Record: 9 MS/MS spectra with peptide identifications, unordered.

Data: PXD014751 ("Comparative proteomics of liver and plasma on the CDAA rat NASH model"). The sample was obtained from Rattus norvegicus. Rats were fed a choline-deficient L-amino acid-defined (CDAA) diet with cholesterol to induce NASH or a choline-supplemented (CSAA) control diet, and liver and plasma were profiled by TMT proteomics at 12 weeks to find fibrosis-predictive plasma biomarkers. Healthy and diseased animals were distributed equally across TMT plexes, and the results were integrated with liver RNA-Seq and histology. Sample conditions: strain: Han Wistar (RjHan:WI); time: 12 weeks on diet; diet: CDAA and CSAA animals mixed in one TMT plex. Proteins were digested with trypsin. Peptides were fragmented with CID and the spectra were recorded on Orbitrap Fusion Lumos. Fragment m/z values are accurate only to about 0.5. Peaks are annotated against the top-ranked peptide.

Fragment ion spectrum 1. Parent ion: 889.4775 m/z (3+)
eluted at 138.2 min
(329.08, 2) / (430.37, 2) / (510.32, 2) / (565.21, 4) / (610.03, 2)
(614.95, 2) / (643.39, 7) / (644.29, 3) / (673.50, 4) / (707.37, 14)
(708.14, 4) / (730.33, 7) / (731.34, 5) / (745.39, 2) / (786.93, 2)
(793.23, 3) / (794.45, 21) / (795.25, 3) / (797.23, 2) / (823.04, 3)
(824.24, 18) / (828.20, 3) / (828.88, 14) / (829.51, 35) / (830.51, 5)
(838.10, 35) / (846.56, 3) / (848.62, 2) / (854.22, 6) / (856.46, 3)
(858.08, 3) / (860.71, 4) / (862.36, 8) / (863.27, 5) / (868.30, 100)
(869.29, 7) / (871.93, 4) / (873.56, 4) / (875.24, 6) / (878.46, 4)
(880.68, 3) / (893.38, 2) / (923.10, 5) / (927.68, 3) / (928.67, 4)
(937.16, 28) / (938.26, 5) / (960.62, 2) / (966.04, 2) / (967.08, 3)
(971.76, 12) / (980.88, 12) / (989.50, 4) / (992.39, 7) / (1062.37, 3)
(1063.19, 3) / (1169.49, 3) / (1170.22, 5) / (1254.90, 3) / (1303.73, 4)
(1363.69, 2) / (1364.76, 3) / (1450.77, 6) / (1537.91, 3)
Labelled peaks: 707.37 y4, 794.45 y5 +S, 893.38 y6 +V, 1303.73 y10, 745.39 y12²⁺ +SV, 824.24 y14²⁺ +GT, 960.62 y18²⁺, 1169.49 y22²⁺, 329.08 b1 +(tmt)-V, 430.37 b2 +T, 1363.69 b13, 1450.77 b14 +S, 1537.91 b15 +S, 838.10 b16²⁺ +H, 937.16 b18²⁺ +VV, 980.88 b19²⁺ +S, 873.56 b7-H2O, 828.88 b16-H2O²⁺, 971.76 b19-H2O²⁺
Best match: (tmt)-VTIFGGSAGGTSVSSHVVSPM(ox)SK(tmt)
Confidence: almost certain, 99%
Explained intensity: 38%
Bond coverage: 12 of 22

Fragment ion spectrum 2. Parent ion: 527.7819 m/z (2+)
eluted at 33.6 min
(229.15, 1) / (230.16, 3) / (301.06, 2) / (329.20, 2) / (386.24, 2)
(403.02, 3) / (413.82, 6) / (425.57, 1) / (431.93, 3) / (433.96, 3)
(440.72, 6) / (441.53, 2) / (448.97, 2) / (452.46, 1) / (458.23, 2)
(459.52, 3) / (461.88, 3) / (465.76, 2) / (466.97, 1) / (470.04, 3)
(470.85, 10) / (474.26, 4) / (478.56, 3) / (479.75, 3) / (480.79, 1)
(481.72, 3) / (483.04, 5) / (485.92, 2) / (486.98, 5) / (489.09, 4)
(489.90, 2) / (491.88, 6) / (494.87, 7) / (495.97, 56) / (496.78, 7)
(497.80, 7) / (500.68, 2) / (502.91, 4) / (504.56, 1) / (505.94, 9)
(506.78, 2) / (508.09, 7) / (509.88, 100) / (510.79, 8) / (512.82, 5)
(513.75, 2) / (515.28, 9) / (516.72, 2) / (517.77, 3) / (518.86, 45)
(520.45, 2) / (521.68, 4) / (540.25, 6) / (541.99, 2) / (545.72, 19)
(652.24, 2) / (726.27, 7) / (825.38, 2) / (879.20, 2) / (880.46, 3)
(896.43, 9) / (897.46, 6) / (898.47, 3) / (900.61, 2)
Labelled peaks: 540.25 y5, 726.27 y7 +GE, 329.20 b1 +(tmt)-V, 515.28 b3 +GE, 880.46 b7, 518.86 p-H2O²⁺
Best match: (tmt)-VGEHNGGR
Confidence: highly likely, 90%
Explained intensity: 16%
Bond coverage: 3 of 7

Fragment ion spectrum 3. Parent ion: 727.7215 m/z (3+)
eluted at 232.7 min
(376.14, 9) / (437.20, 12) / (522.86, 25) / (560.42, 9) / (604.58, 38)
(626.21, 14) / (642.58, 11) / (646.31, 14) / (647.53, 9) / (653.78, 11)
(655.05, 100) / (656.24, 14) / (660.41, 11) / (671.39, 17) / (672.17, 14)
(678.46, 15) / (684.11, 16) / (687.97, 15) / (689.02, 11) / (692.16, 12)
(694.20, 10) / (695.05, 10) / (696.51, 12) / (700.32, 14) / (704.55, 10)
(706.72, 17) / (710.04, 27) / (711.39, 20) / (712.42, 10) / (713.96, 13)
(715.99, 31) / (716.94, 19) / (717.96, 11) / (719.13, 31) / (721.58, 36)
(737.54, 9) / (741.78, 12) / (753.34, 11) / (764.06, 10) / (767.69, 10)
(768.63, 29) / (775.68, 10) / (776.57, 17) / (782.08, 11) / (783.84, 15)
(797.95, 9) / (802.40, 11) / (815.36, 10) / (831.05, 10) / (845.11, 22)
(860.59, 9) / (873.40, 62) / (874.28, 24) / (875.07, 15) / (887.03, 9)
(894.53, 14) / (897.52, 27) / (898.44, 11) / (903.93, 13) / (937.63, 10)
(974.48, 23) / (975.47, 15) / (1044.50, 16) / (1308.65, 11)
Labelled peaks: 873.40 y7, 974.48 y8 +T, 764.06 y12²⁺, 768.63 b6, 897.52 b7 +E, 1044.50 b8 +F, 522.86 b8²⁺, 604.58 b9²⁺ +Y, 1308.65 b10 +T, 655.05 b10²⁺, 845.11 b14-H2O²⁺, 721.58 p-H2O³⁺, 874.28 y7 M+1, 898.44 b7 M+1, 975.47 y8 M+1
Best match: (tmt)-AGLLALEFYTPETANWR
Confidence: almost certain, 99%
Explained intensity: 41%
Bond coverage: 6 of 16

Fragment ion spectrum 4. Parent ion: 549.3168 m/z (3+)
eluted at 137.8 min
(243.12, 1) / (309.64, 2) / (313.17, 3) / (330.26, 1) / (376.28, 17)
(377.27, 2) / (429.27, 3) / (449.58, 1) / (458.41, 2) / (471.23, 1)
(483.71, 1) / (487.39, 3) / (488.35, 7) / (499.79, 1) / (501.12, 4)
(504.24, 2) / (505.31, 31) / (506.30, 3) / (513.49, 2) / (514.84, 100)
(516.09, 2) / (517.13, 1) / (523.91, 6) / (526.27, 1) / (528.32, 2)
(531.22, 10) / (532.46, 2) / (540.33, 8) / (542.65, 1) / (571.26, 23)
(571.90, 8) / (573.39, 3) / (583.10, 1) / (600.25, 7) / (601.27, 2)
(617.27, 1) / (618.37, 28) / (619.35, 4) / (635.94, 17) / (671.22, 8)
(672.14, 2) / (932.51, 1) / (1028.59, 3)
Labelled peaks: 376.28 y1 +K(tmt), 505.31 y2 +E, 618.37 y3 +L, 523.91 y5²⁺ +AK(tmt), 573.39 y6²⁺ +V, 501.12 b4, 600.25 b5 +V, 671.22 b6 +A, 1028.59 b7 +K(tmt), 514.84 b7²⁺, 571.26 b8²⁺ +L, 635.94 b9²⁺ +E, 487.39 y2-H2O, 377.27 y1 M+1, 506.30 y2 M+1, 601.27 b5 M+1, 619.35 y3 M+1, 672.14 b6 M+1
Best match: (ac)-AEEEVAK(tmt)LEK(tmt)
Confidence: almost certain, 99%
Explained intensity: 80%
Bond coverage: 6 of 9

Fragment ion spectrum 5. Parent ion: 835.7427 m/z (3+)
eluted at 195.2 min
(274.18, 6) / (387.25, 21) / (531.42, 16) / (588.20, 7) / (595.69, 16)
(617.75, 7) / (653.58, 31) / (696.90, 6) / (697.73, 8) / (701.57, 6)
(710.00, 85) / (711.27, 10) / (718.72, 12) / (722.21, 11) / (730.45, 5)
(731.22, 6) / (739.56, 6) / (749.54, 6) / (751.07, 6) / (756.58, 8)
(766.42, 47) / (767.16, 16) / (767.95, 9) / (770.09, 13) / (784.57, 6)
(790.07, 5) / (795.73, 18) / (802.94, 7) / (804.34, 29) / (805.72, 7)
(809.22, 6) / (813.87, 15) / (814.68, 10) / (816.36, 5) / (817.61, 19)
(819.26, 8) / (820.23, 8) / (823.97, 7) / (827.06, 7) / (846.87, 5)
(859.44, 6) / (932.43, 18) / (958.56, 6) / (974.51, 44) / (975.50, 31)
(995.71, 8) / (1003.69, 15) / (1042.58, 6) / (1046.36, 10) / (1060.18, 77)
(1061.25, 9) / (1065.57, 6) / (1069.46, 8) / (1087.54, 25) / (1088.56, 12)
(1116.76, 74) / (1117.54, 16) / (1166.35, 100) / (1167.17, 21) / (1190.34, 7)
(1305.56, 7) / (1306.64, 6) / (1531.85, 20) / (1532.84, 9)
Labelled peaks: 274.18 y2 +VR, 387.25 y3 +L, 730.45 y6 +DDI, 859.44 y7 +E, 974.51 y8 +D, 1087.54 y9 +I, 804.34 b5, 932.43 b6 +Q, 531.42 b7²⁺ +E, 1305.56 b9 +ED, 653.58 b9²⁺, 710.00 b10²⁺ +L, 1531.85 b11 +I, 766.42 b11²⁺, 823.97 b12²⁺ +D, 1003.69 b15²⁺ +EDD, 1060.18 b16²⁺ +I, 1116.76 b17²⁺ +L, 1166.35 b18²⁺ +V, 1069.46 y9-H2O, 975.50 y8 M+1, 1088.56 y9 M+1, 1306.64 b9 M+1, 1532.84 b11 M+1
Best match: (tmt)-AQDM(ox)LQEEDLIDEDDILVR
Confidence: highly likely, 90%
Explained intensity: 65%
Bond coverage: 12 of 18

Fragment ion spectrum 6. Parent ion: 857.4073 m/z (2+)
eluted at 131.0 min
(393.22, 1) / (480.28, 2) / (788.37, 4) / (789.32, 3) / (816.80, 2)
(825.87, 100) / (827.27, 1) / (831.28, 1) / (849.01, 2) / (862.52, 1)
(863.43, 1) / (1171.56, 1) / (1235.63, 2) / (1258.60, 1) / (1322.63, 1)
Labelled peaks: 393.22 b1 +(tmt)-Y, 480.28 b2 +S, 862.52 b6
Best match: (tmt)-YSPLGDM(ox)LC(cam)EAGR
Confidence: highly likely, 90%
Explained intensity: 4%
Bond coverage: 3 of 12

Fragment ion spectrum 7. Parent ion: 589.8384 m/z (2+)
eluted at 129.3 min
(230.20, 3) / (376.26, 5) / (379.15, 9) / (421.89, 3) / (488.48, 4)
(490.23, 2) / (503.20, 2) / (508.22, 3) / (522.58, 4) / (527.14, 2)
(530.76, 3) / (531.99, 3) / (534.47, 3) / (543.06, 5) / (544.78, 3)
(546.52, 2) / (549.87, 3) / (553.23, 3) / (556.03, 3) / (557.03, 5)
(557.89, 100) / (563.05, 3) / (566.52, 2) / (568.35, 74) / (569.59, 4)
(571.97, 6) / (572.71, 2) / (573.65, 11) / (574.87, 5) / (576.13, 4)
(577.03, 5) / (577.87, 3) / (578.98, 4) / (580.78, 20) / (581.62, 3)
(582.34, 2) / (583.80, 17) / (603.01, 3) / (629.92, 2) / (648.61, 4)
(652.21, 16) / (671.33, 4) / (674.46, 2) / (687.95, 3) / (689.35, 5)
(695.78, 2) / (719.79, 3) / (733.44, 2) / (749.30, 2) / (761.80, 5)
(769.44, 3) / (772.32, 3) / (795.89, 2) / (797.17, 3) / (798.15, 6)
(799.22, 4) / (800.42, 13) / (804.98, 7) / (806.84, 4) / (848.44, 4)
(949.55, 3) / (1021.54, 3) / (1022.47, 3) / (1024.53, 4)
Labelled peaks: 379.15 y3 +FGR, 508.22 y4 +E, 749.30 y6 +LQ, 848.44 y7 +V, 671.33 b4, 800.42 b5 +E, 490.23 y4-H2O, 580.78 p-H2O²⁺
Best match: (tmt)-TVLQEFGR
Confidence: highly likely, 90%
Explained intensity: 13%
Bond coverage: 4 of 7

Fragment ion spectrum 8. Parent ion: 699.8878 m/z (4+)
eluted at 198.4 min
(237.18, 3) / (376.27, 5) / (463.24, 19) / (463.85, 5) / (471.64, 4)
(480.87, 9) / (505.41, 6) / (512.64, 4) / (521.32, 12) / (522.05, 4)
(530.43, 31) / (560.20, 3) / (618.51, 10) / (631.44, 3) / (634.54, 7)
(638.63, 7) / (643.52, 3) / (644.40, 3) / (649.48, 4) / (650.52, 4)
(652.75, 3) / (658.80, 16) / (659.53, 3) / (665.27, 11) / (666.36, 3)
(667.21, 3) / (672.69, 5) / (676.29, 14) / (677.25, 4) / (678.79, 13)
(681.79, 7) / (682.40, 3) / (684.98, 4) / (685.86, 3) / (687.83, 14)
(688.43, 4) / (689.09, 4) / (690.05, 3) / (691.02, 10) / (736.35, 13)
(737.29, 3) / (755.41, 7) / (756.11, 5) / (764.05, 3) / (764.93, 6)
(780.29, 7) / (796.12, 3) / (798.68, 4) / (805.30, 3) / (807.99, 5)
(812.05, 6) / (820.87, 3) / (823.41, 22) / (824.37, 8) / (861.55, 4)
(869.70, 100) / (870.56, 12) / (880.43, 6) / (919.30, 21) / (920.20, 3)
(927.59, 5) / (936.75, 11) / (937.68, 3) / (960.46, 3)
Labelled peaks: 376.27 y1 +K(tmt), 505.41 y2 +E, 665.27 y3 +C(cam), 736.35 y4 +A, 823.41 y5 +S, 960.46 y6 +H, 480.87 y6²⁺, 530.43 y7²⁺ +V, 936.75 y14²⁺, 463.24 b6²⁺, 869.70 b13²⁺, 919.30 b14²⁺ +V, 658.80 b15³⁺ +H, 687.83 b16³⁺ +S, 666.36 y3 M+1, 737.29 y4 M+1, 824.37 y5 M+1
Best match: (tmt)-LRLPTDTLQELLDVHSAC(cam)EK(tmt)
Confidence: almost certain, 99%
Explained intensity: 55%
Bond coverage: 8 of 19

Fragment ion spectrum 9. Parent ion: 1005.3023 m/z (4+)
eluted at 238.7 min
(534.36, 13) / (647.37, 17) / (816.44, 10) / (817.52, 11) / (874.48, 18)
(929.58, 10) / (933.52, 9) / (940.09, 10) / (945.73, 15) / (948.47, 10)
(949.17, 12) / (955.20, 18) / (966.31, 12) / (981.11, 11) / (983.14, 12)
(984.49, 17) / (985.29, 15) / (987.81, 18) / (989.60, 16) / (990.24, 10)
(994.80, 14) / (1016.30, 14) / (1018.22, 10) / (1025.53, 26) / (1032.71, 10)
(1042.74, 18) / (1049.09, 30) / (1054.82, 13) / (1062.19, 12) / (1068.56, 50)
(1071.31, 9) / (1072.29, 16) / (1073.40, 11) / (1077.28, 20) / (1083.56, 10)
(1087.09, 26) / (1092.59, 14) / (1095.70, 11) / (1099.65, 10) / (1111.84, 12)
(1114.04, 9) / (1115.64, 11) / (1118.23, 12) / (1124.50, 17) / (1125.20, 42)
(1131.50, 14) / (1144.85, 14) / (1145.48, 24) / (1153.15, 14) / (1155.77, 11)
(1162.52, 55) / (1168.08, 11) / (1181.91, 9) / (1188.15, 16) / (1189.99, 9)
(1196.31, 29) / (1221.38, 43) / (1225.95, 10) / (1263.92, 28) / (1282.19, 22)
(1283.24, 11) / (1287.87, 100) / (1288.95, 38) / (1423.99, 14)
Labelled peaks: 534.36 y3 +TGK(tmt), 647.37 y4 +L, 817.52 y6 +GL, 874.48 y7 +G, 945.73 y8 +A, 1155.77 y10 +PL, 1225.95 y20²⁺, 1068.56 y26³⁺, 1221.38 y30³⁺, 816.44 b5, 929.58 b6 +L, 940.09 b13²⁺, 1162.52 b28³⁺
Best match: (tmt)-QVETELLPC(cam)LRYFGLRFYAYNPLAGGLLTGK(tmt)
Confidence: almost certain, 99%
Explained intensity: 24%
Bond coverage: 11 of 30